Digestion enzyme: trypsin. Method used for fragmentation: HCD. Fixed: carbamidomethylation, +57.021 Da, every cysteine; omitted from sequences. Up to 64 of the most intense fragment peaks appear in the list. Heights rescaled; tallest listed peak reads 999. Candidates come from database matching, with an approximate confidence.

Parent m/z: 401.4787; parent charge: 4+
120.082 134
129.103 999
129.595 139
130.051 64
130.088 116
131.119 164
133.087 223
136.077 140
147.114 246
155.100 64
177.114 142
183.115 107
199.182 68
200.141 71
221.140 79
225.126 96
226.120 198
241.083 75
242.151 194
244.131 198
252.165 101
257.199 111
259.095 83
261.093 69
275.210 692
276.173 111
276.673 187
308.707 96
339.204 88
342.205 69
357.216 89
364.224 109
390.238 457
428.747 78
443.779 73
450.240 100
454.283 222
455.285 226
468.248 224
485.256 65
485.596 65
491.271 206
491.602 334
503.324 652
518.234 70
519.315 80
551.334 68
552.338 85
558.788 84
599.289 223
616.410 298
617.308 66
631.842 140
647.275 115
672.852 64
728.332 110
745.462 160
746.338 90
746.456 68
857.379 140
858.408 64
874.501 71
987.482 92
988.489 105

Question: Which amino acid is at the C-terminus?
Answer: The residue is lysine (K).

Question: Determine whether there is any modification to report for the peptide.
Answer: None.

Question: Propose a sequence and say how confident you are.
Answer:
#1 IQVKEMEELLDKK | high, 99%

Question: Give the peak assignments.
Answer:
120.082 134 ?
129.103 999 y1-H2O
129.595 139 y2-NH3 2+
130.051 64 ?
130.088 116 y1-NH3
131.119 164 ?
133.087 223 ?
136.077 140 ?
147.114 246 y1
155.100 64 ?
177.114 142 ?
183.115 107 ?
199.182 68 ?
200.141 71 ?
221.140 79 ?
225.126 96 b2-NH3
226.120 198 ?
241.083 75 ?
242.151 194 b2
244.131 198 ?
252.165 101 y4 2+
257.199 111 y2-H2O
259.095 83 ?
261.093 69 ?
275.210 692 y2
276.173 111 ?
276.673 187 ?
308.707 96 y5 2+
339.204 88 VKE-H2O internal
342.205 69 LLD internal
357.216 89 VKE internal
364.224 109 y6-H2O 2+
390.238 457 y3
428.747 78 y7-H2O 2+
443.779 73 ?
450.240 100 ?
454.283 222 ?
455.285 226 ?
468.248 224 ?
485.256 65 ?
485.596 65 ?
491.271 206 ?
491.602 334 ?
503.324 652 y4
518.234 70 KEME internal
519.315 80 ?
551.334 68 ?
552.338 85 ?
558.788 84 y9-H2O 2+
599.289 223 ?
616.410 298 y5
617.308 66 ?
631.842 140 y10 2+
647.275 115 ?
672.852 64 ?
728.332 110 ?
745.462 160 y6
746.338 90 ?
746.456 68 ?
857.379 140 ?
858.408 64 ?
874.501 71 y7
987.482 92 b8
988.489 105 b8 isotope

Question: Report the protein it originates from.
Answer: Coiled-coil domain-containing protein 102B (CCDC102B, Q68D86), residues 385 to 397.

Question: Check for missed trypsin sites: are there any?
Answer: 2 altogether: after K4 and K12.

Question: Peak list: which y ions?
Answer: y1, y2, y3, y4, y5, y6, y7 and y10.

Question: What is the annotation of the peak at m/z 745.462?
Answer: The ion y6 accounts for m/z 745.462: the last 6 residues (ELLDKK), charge 1+.